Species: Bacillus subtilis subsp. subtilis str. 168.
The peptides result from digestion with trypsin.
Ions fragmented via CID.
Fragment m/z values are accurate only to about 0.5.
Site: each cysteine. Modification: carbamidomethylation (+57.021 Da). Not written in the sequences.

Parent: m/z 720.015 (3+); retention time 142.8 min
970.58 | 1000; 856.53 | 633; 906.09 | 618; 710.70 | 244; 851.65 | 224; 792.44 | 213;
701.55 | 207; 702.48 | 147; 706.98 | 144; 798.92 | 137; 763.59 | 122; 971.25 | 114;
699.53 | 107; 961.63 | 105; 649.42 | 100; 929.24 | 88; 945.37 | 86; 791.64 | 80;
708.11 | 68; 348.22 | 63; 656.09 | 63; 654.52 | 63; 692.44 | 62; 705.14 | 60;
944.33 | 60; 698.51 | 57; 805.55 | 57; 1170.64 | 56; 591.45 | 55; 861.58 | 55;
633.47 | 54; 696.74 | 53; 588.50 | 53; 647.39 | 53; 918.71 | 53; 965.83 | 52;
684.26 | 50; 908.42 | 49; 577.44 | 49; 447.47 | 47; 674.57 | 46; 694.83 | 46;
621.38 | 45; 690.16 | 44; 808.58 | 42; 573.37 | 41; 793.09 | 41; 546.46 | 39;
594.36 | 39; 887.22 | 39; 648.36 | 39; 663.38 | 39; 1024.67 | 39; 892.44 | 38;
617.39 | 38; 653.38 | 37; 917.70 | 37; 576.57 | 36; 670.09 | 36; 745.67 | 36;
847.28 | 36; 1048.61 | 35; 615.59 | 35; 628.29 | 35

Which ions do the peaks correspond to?
y6 at 792.44 | y10++ at 649.42 | y11++ at 706.98 | y12++ at 763.59 | y13++ at 798.92 | y14++ at 856.53 | y15++ at 906.09 | y16++ at 970.58 | y16-H2O++ at 961.63

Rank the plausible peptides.
AFEVDALDYLTKPFDEER [0.99]

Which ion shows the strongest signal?
The peak at m/z 970.58 is assigned to y16++, which represents the last 16 residues (EVDALDYLTKPFDEER), charge 2+.